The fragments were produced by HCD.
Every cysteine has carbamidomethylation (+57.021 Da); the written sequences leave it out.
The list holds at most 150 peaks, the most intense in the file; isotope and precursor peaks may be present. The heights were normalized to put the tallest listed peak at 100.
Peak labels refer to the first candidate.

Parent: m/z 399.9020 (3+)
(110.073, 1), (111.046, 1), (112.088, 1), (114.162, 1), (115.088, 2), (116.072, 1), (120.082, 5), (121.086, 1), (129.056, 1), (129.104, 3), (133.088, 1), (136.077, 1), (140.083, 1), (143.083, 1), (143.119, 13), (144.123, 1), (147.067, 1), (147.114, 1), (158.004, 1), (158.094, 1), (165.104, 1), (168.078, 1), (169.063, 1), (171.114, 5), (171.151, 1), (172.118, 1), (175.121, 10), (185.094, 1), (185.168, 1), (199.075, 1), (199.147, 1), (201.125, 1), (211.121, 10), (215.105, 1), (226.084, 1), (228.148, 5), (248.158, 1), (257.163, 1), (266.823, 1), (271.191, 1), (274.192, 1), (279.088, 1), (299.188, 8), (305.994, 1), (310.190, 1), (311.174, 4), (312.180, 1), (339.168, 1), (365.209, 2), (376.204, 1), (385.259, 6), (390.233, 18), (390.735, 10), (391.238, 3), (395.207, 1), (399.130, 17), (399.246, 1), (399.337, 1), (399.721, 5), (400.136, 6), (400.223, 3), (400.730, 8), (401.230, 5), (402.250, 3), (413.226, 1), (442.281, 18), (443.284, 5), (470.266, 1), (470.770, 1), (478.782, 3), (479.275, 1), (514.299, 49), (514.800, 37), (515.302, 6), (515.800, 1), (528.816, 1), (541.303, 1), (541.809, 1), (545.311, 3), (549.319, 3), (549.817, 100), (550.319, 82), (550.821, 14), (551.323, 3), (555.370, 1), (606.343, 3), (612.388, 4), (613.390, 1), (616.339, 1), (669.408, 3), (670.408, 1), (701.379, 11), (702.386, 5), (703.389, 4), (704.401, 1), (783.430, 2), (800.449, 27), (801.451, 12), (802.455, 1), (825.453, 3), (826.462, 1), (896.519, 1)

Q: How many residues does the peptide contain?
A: Its length is 11 residues.

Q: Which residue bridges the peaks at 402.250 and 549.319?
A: Subtraction gives 147.069, which matches the residue mass of phenylalanine (F) (147.068).

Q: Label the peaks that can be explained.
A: y1 (175.121) | y2 (274.192) | y3 (402.250) | y4 (549.319) | y5 (606.343) | y7 (800.449) | y8++ (478.782) | y9++ (514.299) | y10++ (549.817) | b2 (171.114) | b5++ (248.158) | y1-NH3 (158.094) | y2-NH3 (257.163) | y7-NH3 (783.430) | y8-NH3++ (470.266) | y10-NH3++ (541.303) | a2 (143.119) | internal AA-CO (115.088) | internal AA (143.083) | internal AR (228.148) | internal AAR (299.188) | imm R-NH3 (112.088) | imm F (120.082) | imm F 13C (121.086) | a2 13C (144.123) | b2 13C (172.118) | y8-NH3++ 13C (470.770) | y9++ 13C (514.800) | y9++ 13C2 (515.302) | y9++ 13C3 (515.800) | y10++ 13C (550.319) | y10++ 13C2 (550.821) | y10++ 13C3 (551.323) | y7 13C (801.451) | y7 13C2 (802.455)

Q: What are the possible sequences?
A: VAARPPGFQVR (99%)